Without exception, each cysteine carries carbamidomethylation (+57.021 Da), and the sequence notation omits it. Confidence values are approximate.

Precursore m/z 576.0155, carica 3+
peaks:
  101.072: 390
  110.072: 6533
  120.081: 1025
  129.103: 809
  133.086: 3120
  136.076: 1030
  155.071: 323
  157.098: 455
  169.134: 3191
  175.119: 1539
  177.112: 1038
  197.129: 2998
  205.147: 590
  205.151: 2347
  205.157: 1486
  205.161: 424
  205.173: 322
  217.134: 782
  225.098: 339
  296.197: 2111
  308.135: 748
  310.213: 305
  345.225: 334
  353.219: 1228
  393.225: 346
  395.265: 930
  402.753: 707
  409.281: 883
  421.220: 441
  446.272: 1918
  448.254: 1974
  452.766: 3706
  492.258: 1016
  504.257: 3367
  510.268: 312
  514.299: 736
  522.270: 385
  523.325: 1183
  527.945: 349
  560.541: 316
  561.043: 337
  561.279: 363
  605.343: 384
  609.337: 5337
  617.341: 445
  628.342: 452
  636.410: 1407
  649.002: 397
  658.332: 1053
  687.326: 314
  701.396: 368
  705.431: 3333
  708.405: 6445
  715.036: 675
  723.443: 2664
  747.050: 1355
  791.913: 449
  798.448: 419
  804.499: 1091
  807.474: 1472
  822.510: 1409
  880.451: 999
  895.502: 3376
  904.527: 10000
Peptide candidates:
* IPVVVQSVPVVYTAVR (confidence 0.99)
Mods: none
Chemical formula: C81H136N20O21
Calculated monoisotopic mass: 1725.0189 Da
Precursor error: +3.3 ppm
Explained intensity: 56%
Backbone bonds with an ion: 11 of 15
Protein match: Krueppel-like factor 12 (KLF12, Q9Y4X4)
Position in protein: 186-201
Observed mass: 1725.025 Da
Residues the ladder does not order: I1-V3, V5-Q6, A14-V15
Fragment matches: imm. Q = 101.07, imm. Y = 136.08, int(PV-CO) = 169.13, y1 = 175.12, int(PV) = 197.13, int(PVV) = 296.20, b3 = 310.21, y3 = 345.23, int(PVVV) = 395.27, b4 = 409.28, y4 = 446.27, y8²⁺ = 452.77, int(PVVVQ) = 523.33, y5 = 609.34, b6 = 636.41, b7-H2O = 705.43, y6 = 708.41, b7 = 723.44, b8-H2O = 804.50, y7 = 807.47, b8 = 822.51, y8 = 904.53

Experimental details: Sampled organism(s): Homo sapiens. Sample conditions: strain: U2OS; material: cells; method: Q Exactive HF; fraction: F6. Digestion of the proteins employed trypsin. The method of fragmentation was HCD.